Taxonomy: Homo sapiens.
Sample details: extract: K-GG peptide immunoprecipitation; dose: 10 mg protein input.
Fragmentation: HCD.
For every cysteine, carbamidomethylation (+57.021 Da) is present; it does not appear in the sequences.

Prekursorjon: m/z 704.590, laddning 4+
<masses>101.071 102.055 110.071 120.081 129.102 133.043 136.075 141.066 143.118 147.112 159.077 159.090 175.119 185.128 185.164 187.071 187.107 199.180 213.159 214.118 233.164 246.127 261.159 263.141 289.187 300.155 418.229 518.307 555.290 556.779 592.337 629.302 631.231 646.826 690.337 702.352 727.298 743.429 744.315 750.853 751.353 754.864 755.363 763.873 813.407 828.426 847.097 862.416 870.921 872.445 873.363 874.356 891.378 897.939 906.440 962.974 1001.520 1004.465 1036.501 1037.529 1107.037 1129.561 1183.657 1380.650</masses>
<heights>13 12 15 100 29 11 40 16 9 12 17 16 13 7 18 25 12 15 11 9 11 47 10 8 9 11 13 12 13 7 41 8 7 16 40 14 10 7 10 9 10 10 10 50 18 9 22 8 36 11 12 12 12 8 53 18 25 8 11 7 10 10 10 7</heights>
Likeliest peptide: GETNNDLFLADVFSYQ[Deamidated]GKFHEAAKL
Estimated probability: 0.90
Calculated monoisotopic mass: 2814.3501 Da | Bonds covered: 10 of 24 | Protein match: Intraflagellar transport protein 122 homolog (IFT122, Q9HBG6) | Location: 688-712 | Observed mass: 2814.331 Da | Order not shown by the fragments: G1-E2, T3-D6, Y15-L25
Fragment ions: 120.081: imm F | 906.440: y16++ | 763.873: y13++ | 136.075: imm Y | 690.337: y12++ | 870.921: y15++ | 187.071: b2 | 962.974: y17++ | 813.407: y14++ | 159.077: a2 | 646.826: y11++ | 110.071: imm H | 102.055: imm E | 874.356: b8-NH3 | 891.378: b8 | 873.363: b8-H2O | 233.164: int(LF-CO) | 300.155: int(LAD) | 1036.501: y18++ | 727.298: b7-NH3 | 744.315: b7 | 261.159: int(LF) | 755.363: y13-NH3++ | 754.864: y13-H2O++ | 1004.465: b9 | 862.416: y15-NH3++ | 897.939: y16-NH3++ | 631.231: b6 | 185.128: int(LA) | 556.779: y10-NH3++